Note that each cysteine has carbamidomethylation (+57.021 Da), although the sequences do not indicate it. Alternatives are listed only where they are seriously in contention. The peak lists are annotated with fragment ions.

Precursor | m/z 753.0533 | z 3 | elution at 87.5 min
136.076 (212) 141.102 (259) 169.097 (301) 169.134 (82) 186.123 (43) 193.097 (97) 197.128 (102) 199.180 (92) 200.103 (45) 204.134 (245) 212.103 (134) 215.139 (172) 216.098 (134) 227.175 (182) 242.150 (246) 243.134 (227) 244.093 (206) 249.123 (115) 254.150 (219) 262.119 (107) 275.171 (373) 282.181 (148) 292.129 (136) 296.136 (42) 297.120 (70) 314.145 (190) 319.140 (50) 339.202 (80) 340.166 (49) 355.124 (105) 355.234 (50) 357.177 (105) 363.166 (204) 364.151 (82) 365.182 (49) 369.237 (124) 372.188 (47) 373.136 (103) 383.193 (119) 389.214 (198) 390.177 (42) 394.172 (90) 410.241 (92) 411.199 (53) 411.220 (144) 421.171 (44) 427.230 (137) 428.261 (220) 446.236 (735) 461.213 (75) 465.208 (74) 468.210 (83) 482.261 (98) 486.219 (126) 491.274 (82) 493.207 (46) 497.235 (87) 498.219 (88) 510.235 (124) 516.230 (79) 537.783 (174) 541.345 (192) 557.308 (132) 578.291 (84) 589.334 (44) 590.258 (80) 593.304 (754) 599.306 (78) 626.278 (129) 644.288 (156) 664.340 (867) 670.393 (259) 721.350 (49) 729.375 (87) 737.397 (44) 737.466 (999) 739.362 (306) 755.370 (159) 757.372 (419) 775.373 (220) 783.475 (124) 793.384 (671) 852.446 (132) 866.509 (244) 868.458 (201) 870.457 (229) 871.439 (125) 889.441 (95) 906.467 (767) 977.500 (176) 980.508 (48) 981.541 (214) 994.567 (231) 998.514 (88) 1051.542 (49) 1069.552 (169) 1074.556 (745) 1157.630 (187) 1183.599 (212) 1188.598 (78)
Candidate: no peptide assigned

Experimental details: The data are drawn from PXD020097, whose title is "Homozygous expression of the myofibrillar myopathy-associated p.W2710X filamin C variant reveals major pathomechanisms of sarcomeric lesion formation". This one is from Mus musculus. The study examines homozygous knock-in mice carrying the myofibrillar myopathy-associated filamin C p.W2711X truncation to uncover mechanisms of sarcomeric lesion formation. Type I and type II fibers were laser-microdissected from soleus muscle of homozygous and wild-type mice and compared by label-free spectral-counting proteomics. Conditions of this sample: material: soleus muscle fiber sarcoplasm, laser-microdissected; extract: tryptic digest. The sample was digested using trypsin. Acquisition was done on Q Exactive.